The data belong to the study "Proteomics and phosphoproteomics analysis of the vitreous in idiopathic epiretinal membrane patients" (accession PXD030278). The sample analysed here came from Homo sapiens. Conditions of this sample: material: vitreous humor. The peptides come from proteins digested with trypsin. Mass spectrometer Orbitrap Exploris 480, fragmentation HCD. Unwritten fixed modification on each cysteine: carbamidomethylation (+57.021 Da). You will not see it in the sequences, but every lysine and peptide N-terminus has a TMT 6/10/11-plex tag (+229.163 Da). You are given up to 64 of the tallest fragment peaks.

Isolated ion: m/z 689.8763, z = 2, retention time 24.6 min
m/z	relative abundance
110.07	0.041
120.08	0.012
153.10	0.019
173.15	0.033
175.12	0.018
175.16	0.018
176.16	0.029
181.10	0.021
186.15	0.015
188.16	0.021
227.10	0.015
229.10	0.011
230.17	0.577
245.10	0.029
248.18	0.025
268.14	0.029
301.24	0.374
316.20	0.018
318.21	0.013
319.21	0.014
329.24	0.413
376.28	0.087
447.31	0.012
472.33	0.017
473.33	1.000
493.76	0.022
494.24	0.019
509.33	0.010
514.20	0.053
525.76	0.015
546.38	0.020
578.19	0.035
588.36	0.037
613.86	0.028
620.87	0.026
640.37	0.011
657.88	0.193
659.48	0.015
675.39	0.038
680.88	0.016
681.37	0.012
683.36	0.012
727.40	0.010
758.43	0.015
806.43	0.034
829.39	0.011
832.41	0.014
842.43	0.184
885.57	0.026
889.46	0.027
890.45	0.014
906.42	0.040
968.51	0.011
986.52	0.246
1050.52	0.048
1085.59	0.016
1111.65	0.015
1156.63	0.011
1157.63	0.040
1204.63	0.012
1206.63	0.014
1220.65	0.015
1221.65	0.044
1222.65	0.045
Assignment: VPM(+15.99)MSDPK [strong, 95%]
PTMs: oxidation on M3 | Formula: C54[13C]8H105N11[15N]2O17S2 | Precursor mass error: -1.6 ppm | Matched intensity: 80% | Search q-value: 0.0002 | From protein: Pigment epithelium-derived factor (SERPINF1, P36955) | Taxon: Homo sapiens | Measured neutral mass: 1377.738 Da | Order not fixed by the main ion series: P2-M3
Marked peaks:
| m/z | ion |
|---|---|
| 230.17 | cleaved tag |
| 245.10 | int PM(+15.99) |
| 301.24 | a(1) |
| 329.24 | b(1) |
| 376.28 | y(1) |
| 473.33 | y(2) |
| 493.76 | y(7)-CH4SO 2+ |
| 509.33 | b(3)-CH4SO |
| 525.76 | y(7) 2+ |
| 578.19 | int PM(+15.99)MSD |
| 588.36 | y(3) |
| 640.37 | b(4)-CH4SO |
| 657.88 | parent-CH4SO 2+ |
| 675.39 | y(4) |
| 680.88 | parent-H2O 2+ |
| 681.37 | parent-NH3 2+ |
| 727.40 | b(5)-CH4SO |
| 806.43 | y(5) |
| 842.43 | b(6)-CH4SO |
| 889.46 | y(6)-CH4SO |
| 906.42 | b(6) |
| 986.52 | y(7)-CH4SO |
| 1050.52 | y(7) |